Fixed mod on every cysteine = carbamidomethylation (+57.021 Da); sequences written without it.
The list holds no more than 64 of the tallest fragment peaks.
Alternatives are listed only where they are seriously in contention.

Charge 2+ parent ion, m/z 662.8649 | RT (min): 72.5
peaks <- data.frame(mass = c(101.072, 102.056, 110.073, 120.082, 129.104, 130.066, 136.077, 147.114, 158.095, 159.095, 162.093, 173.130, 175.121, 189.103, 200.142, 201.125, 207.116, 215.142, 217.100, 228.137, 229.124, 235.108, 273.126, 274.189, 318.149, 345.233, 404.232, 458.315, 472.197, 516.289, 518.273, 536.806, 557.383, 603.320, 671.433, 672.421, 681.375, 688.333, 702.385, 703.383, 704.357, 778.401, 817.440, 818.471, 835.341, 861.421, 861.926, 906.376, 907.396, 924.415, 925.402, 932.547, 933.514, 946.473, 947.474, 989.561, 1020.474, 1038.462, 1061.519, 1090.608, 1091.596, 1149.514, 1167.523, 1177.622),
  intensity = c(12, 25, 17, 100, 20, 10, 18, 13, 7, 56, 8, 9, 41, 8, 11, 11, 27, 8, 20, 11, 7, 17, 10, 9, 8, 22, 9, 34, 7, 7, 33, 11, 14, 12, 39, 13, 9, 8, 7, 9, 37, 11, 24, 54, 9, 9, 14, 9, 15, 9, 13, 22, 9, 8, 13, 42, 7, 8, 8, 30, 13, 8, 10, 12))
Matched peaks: y1 at 175.121, y2 at 274.189, y3 at 345.233, y4 at 458.315, y5 at 557.383, y6 at 671.433, y8 at 932.547, y9 at 989.561, y10 at 1090.608, y11 at 1177.622, b2 at 235.108, y1-NH3 at 158.095, y10-H2O(2+) at 536.806, b2-H2O at 217.100, b3-H2O at 318.149, a2 at 207.116, imm. F at 120.082
Peptide: FSTGNFNVLAVR, probability 0.99
Modified residues: none
Chemical formula: C60H93N17O17
Intensity explained: 41%
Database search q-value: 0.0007
Neutral mass: 1323.715 Da
Peptide ends: one end was not made by the enzyme
Stretches of unproven order: N5-F6

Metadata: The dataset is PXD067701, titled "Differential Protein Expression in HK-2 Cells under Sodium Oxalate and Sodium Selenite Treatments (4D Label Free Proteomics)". The sample was prepared from Homo sapiens. Conditions of this sample: strain: HK-2; material: cells. The protease here was trypsin. Acquired on Q Exactive with HCD.